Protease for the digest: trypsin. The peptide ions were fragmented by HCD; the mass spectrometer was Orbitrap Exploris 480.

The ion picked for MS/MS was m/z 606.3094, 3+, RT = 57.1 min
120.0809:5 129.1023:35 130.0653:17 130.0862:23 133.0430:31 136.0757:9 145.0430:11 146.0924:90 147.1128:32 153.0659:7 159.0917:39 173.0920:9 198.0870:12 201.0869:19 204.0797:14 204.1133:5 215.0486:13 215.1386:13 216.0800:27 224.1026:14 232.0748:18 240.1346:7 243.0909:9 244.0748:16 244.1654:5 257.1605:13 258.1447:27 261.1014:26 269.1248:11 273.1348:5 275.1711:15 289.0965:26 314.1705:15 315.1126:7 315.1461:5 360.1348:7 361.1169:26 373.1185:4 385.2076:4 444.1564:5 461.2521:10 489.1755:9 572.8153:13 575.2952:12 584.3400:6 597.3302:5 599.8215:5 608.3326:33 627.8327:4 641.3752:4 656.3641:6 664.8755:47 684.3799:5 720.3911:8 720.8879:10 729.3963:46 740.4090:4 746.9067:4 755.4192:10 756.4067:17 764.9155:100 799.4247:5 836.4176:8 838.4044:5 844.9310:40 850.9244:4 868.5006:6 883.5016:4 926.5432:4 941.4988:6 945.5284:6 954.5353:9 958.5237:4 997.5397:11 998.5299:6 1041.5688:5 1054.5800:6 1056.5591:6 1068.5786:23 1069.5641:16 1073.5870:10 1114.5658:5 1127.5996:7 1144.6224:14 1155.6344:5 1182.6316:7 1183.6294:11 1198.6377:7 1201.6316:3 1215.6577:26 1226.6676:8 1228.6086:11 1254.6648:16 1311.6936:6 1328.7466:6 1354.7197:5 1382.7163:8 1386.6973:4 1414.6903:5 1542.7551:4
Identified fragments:
129.1023 y1-18
130.0862 y1-17
133.0430 Imm-C(cam)
147.1128 y1
159.0917 Imm-W
173.0920 internal-AE-28
201.0869 internal-AE
204.0797 internal-C[Carbamidomethyl]A-28
215.1386 internal-TI
232.0748 internal-C[Carbamidomethyl]A
257.1605 y2-18
258.1447 y2-17
261.1014 a2
275.1711 y2
289.0965 b2
314.1705 internal-AEI
315.1461 internal-WQ
360.1348 b3
361.1169 internal-C[Carbamidomethyl]AE
385.2076 internal-AEIA
461.2521 y3
489.1755 b4
572.8153 y9^2
575.2952 y4
599.8215 y10-17^2
608.3326 y10^2
656.3641 y11-17^2
664.8755 y11^2
720.3911 y12-18^2
720.8879 y12-17^2
729.3963 y12^2
756.4067 y13-17^2
764.9155 y13^2
836.4176 y14-17^2
844.9310 y14^2
945.5284 y7
1056.5591 y8-17
1073.5870 y8
1127.5996 y9-17
1144.6224 y9
1198.6377 y10-17
1215.6577 y10
1328.7466 y11
1542.7551 b13
Suggested sequence: [Carbamidomethyl]-AC[Carbamidomethyl]AEIAAQRTINWQK
Reliability: fairly high
Chemical formula: C77H125N25O24S
Precursor mass error: +0.8 ppm
Explained intensity: 62%
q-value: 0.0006
Order not shown by the fragments: R9-I11